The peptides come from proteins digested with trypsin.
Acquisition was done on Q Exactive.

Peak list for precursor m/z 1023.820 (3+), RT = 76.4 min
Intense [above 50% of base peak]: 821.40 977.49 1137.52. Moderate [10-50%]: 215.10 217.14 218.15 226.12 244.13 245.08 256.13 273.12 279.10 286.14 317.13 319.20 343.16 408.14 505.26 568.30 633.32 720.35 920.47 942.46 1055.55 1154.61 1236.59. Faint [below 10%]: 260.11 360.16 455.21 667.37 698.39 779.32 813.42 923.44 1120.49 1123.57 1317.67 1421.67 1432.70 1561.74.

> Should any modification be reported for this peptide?
Yep: carbamidomethylation on C18.

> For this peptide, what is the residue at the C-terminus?
The residue is lysine (K).

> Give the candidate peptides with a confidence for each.
MLDKPIDEIVYDESGQVC[+57.0215]GVTSQGETAK
Estimated confidence: 0.99

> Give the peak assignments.
a2 = 217.14, y2 = 218.15, y5-H2O^2 = 244.13, int DE = 245.08, int VC[+57.0215] = 260.11, int SGQ = 273.12, int YD = 279.10, int VC[+57.0215]G = 317.13, y3 = 319.20, b3 = 360.16, int YDE = 408.14, int PIDE = 455.21, y5 = 505.26, int PIDEI = 568.30, y6 = 633.32, int PIDEIV = 667.37, b6 = 698.39, y7 = 720.35, b7 = 813.42, y8 = 821.40, y9 = 920.47, b8 = 942.46, y10 = 977.49, b9 = 1055.55, y11-NH3 = 1120.49, y11 = 1137.52, b10 = 1154.61, y12 = 1236.59, b11 = 1317.67, y14 = 1421.67, b12 = 1432.70, b13 = 1561.74

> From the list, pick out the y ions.
y2, y3, y5, y6, y7, y8, y9, y10, y11, y12 and y14.

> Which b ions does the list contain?
b3, b6, b7, b8, b9, b10, b11, b12 and b13.